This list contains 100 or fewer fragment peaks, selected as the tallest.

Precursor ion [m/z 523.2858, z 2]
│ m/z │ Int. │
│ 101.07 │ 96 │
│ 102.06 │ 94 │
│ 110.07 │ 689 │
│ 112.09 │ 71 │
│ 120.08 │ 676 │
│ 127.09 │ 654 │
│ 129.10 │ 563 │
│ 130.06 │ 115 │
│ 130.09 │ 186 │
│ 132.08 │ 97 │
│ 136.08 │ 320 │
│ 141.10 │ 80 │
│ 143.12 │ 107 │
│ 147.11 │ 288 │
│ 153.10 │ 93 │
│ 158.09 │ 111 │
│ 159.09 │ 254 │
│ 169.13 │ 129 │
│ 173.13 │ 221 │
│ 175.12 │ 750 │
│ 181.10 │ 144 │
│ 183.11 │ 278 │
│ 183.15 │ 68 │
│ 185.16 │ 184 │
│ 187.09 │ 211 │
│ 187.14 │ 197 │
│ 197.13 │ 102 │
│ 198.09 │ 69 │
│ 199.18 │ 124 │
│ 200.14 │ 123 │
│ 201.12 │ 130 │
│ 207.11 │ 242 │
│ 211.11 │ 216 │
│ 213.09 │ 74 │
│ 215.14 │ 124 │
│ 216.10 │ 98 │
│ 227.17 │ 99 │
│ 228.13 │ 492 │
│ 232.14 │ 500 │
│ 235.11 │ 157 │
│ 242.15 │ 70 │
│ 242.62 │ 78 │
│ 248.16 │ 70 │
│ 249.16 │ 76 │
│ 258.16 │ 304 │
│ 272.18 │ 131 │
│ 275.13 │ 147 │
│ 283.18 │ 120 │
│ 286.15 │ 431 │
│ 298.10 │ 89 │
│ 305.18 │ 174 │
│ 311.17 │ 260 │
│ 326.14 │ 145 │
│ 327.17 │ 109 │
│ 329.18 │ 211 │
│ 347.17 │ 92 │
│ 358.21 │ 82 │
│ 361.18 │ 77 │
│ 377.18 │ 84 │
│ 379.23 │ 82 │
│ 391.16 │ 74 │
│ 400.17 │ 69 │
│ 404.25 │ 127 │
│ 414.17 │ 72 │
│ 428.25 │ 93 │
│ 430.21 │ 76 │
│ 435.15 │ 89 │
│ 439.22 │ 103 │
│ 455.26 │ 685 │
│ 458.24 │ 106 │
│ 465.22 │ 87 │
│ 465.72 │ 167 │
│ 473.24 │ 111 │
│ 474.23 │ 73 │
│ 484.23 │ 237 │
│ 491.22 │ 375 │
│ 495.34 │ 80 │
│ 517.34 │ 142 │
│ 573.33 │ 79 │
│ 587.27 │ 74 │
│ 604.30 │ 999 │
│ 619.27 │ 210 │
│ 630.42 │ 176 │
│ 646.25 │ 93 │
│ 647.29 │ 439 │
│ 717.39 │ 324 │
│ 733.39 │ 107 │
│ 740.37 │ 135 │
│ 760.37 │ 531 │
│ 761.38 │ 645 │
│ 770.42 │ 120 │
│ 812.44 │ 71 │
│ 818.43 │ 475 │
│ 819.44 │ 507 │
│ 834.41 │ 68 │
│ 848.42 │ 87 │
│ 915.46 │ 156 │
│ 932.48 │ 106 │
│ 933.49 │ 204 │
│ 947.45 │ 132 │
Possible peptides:
* LNTILNSDR: 0.99
Molecular formula: C43H76N14O16
Monoisotopic mass: 1044.5564 Da
Matched intensity: 24%
Bonds covered: 7 of 8
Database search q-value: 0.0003
Residues the ladder does not order: S7-D8
Fragment ions: y5 = 604.30 | y1 = 175.12 | b2 = 228.13 | y7 = 818.43 | y4 = 491.22 | y6 = 717.39 | b3-H2O = 311.17 | b2-NH3 = 211.11 | b3 = 329.18 | y8-NH3 = 915.46 | a2 = 200.14 | y1-NH3 = 158.09 | y8 = 932.48 | int(ILNS) = 428.25 | y3 = 377.18 | y5-NH3 = 587.27 | Imm-R-NH3 = 112.09

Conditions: The sample was sourced from Mus musculus. Proteolysis: trypsin.